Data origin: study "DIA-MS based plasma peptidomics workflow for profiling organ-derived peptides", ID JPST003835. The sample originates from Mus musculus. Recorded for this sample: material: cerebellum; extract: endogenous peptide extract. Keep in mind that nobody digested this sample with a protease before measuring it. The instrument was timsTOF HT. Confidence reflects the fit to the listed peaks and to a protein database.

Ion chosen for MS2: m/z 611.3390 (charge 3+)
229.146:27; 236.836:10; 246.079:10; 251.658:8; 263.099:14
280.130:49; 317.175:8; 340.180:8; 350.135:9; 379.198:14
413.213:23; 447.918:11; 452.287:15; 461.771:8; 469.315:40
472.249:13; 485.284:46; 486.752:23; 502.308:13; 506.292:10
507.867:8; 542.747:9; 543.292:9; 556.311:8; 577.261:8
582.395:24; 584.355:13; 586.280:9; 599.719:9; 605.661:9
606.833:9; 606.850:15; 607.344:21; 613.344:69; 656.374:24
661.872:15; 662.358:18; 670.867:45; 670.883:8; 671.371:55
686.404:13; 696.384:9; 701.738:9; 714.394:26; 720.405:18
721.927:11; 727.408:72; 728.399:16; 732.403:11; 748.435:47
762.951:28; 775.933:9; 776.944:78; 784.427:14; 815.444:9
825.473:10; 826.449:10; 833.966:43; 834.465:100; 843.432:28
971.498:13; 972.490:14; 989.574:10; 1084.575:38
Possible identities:
1. RQSLQTEQIKQLVNF (confidence 0.99)
Molecular formula: C80H134N24O25
Monoisotopic mass: 1830.9952 Da
Mass error: -0.0 ppm
Share of listed intensity explained: 55%
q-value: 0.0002
From protein: Ankyrin repeat domain-containing protein 34B (Ankrd34b, Q3UUF8)
Protein positions: 494-508
Taxon: Mus musculus
Measured neutral mass: 1830.995 Da
Order taken from the database: R1-L4
Assigned peaks: {"280.130": "y2 +NF", "379.198": "y3 +V", "748.435": "y6 +KQL", "989.574": "y8 +QI", "485.284": "b4", "613.344": "b5 +Q", "714.394": "b6 +T", "843.432": "b7 +E", "971.498": "b8 +Q", "1084.575": "b9 +I", "606.833": "b10 2+ +K", "670.867": "b11 2+ +Q", "727.408": "b12 2+ +L", "776.944": "b13 2+ +V", "833.966": "b14 2+ +N", "263.099": "y2-NH3", "696.384": "b6-H2O", "413.213": "b7-H2O 2+", "662.358": "b11-NH3 2+", "605.661": "parent-NH3 3+", "469.315": "KQLV internal", "671.371": "b11 2+ M+1"}